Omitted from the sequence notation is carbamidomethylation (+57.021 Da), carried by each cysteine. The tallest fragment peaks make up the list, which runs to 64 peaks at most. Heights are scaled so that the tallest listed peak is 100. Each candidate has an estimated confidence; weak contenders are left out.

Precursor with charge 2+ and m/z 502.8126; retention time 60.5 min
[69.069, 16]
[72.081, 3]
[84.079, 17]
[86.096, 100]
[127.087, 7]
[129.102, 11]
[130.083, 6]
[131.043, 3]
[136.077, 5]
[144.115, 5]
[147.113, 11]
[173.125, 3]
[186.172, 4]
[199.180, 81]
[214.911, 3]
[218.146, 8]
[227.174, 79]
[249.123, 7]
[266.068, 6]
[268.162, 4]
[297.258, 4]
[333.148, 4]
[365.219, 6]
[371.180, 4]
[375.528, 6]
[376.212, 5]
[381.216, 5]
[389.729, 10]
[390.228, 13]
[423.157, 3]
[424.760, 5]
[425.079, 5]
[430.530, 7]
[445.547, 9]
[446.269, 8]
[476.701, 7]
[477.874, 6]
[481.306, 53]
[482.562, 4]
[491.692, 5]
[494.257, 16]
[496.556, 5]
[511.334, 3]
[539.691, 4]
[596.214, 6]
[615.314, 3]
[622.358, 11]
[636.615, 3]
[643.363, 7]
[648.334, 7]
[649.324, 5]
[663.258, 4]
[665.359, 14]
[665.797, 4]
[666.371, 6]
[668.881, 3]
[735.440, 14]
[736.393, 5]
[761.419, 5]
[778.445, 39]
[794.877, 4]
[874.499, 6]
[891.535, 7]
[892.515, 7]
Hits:
1) ILIK[Carbamyl]EFAK 90%
Formula: C48H81N11O12; Monoisotopic mass: 1003.6066 Da; Error: +4.0 ppm; Backbone bonds with an ion: 7 of 7; Organism: Haloferax mediterranei; Measured neutral mass: 1003.611 Da; Residues the ladder does not order: none
Fragment annotation: 147.113 = y1, 218.146 = y2, 365.219 = y3, 494.257 = y4, 665.359 = y5, 778.445 = y6, 389.729 = y6++, 891.535 = y7, 446.269 = y7++, 227.174 = b2, 129.102 = y1-H2O, 648.334 = y5-NH3, 761.419 = y6-NH3, 381.216 = y6-NH3++, 874.499 = y7-NH3, 199.180 = a2, 84.079 = immonium K-NH3, 86.096 = immonium L/I

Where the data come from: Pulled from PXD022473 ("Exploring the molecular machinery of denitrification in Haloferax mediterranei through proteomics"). Sample species: Haloferax mediterranei ATCC 33500. The sample: strain: R-4 (ATCC 33500); material: membrane fraction (detergent micelles); genotype: wild type; treatment: anaerobic with 50 mM nitrate (denitrifying); time: 6 days anaerobic incubation; medium: 20% salt water with 0.5% yeast extract; extract: Triton X-100 solubilised membrane proteins; method: reversed-phase peptide LC, positive ESI QTOF, Auto MS/MS. Proteins were proteolysed with trypsin. Fragmentation type: CID.